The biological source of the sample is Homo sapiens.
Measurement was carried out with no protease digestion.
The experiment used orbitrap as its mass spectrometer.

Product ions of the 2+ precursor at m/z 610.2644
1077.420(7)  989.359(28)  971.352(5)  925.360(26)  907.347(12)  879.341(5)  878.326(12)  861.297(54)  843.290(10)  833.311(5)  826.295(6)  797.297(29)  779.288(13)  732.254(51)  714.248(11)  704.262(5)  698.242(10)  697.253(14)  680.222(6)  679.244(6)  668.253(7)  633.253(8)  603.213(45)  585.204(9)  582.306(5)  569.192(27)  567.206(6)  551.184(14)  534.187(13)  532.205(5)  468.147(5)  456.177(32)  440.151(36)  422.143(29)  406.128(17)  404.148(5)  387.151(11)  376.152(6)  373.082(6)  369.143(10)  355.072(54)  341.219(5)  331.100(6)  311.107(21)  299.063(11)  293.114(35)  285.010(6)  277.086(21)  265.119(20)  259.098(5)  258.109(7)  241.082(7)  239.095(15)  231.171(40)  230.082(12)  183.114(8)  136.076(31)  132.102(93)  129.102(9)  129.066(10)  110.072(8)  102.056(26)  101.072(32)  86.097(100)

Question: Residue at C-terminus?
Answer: Leucine or isoleucine (L/I)

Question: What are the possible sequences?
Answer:
1. YEYM[Oxidation]EEQVI	confident, 99%

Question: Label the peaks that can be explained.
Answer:
132.102 y_1
231.171 y_2
293.114 b_2
456.177 b_3
603.213 b_4
732.254 b_5
861.297 b_6
989.359 b_7
341.219 y_3-H2O
585.204 b_4-H2O
668.253 b_5-CH4SO
714.248 b_5-H2O
797.297 b_6-CH4SO
843.290 b_6-H2O
925.360 b_7-CH4SO
971.352 b_7-H2O
265.119 a_2
704.262 a_5
258.109 internal-EQ
277.086 internal-M[Oxidation]E
311.107 internal-YM[Oxidation]
369.143 internal-EEQ-H2O
387.151 internal-EEQ
406.128 internal-M[Oxidation]EE
440.151 internal-EYM[Oxidation]
534.187 internal-M[Oxidation]EEQ
569.192 internal-EYM[Oxidation]E
86.097 immonium L/I
101.072 immonium Q
102.056 immonium E
136.076 immonium Y

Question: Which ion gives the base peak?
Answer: It is immonium L/I at m/z 86.097: the immonium ion of leucine or isoleucine.

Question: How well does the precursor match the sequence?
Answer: Error in ppm: +2.3 (calculated m/z 610.2630).

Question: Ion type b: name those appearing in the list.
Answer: b2, b3, b4, b5, b6 and b7.